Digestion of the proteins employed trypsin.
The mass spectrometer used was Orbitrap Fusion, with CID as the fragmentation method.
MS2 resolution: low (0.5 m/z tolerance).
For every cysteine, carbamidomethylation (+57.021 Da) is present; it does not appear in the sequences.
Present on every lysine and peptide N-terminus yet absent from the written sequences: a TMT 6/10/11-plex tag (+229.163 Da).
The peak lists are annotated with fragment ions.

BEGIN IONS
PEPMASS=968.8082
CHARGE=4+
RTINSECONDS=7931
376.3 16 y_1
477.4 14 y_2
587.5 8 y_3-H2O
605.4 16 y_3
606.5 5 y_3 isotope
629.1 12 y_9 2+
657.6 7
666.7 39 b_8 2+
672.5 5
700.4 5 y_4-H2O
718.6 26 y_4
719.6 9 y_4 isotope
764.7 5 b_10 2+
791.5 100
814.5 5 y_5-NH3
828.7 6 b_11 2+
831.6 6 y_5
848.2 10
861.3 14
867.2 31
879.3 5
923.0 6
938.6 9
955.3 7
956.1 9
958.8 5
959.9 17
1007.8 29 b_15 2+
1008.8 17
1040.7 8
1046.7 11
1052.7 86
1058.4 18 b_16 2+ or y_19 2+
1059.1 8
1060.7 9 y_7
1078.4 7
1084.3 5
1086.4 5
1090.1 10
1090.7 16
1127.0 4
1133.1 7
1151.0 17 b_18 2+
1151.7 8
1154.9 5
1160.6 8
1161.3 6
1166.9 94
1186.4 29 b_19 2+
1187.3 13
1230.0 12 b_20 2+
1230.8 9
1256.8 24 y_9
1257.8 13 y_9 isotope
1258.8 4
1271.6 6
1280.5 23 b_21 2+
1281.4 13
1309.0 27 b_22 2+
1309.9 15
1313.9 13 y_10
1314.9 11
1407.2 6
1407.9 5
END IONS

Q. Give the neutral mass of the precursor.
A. (m/z − 1.00728) × 4 = 3871.204 Da.

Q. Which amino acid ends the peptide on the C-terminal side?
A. K, lysine.

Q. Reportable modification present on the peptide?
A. No modification to report.

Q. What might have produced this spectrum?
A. VMSVVQTKPVQTSAVTGQASTGPVTQIIQTK - 99%

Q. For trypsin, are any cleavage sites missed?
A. No, none.

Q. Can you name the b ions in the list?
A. b8, b10, b11, b15, b18, b19, b20, b21 and b22.

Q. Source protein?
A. Host cell factor 1 (HCFC1, P51610), residues 683 to 713.

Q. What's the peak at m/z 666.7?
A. m/z 666.7, ion b_8 2+, the first 8 residues (VMSVVQTK), charge 2+.